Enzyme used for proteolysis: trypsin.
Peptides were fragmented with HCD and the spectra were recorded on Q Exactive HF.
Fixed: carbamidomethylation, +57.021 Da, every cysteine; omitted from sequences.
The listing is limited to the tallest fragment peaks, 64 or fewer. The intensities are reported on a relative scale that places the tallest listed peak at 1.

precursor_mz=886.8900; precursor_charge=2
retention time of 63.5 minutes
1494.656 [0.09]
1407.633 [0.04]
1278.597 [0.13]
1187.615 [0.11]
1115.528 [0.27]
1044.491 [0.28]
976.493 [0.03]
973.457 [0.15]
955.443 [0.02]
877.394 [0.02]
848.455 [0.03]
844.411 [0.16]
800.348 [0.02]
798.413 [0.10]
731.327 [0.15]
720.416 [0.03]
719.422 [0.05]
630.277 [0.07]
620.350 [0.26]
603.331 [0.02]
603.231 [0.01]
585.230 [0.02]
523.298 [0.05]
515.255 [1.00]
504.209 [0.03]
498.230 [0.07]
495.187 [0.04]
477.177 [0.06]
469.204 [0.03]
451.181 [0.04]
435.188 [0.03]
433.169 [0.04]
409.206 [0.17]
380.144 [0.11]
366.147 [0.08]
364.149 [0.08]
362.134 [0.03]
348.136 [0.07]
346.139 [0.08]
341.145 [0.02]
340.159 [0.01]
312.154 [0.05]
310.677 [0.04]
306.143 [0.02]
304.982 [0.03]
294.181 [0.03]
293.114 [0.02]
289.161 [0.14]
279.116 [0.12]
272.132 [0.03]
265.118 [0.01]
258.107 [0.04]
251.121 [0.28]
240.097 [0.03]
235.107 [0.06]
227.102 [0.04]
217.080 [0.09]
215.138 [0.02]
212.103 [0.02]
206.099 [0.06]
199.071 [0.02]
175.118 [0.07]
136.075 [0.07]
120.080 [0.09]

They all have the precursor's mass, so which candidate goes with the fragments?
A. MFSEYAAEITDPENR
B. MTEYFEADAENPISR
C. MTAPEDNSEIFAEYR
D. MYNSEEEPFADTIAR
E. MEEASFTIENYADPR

The answer is A. Number of matched b and y ions: 15 for A, 2 for B, 2 for C, 1 for D and 1 for E.

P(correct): 99%
What each peak is:
* 120.080 = immonium F
* 136.075 = immonium Y
* 175.118 = y1
* 199.071 = internal SE-H2O
* 215.138 = internal IT
* 217.080 = internal SE
* 227.102 = internal PE
* 235.107 = internal FS
* 251.121 = a2
* 265.118 = internal EY-CO
* 272.132 = y2-NH3
* 279.116 = b2
* 289.161 = y2
* 293.114 = internal EY
* 306.143 = internal YAA
* 341.145 = internal PEN
* 346.139 = internal FSE-H2O
* 348.136 = b3-H2O
* 362.134 = internal SEY-H2O
* 364.149 = internal FSE
* 366.147 = b3
* 380.144 = internal SEY
* 435.188 = internal EYAA
* 451.181 = internal SEYA
* 477.177 = b4-H2O
* 495.187 = b4
* 498.230 = y4-NH3
* 515.255 = y4
* 630.277 = y5
* 731.327 = y6
* 844.411 = y7
* 955.443 = y8-H2O
* 973.457 = y8
* 1044.491 = y9
* 1115.528 = y10
* 1278.597 = y11
* 1407.633 = y12
* 1494.656 = y13
Likely also present: EQFDTLTPEPPVDPNQEVPPGPPR [z=3] - b2 258.107, y5 523.298, y6 620.350, y7 719.422, y8 848.455, y11 1187.615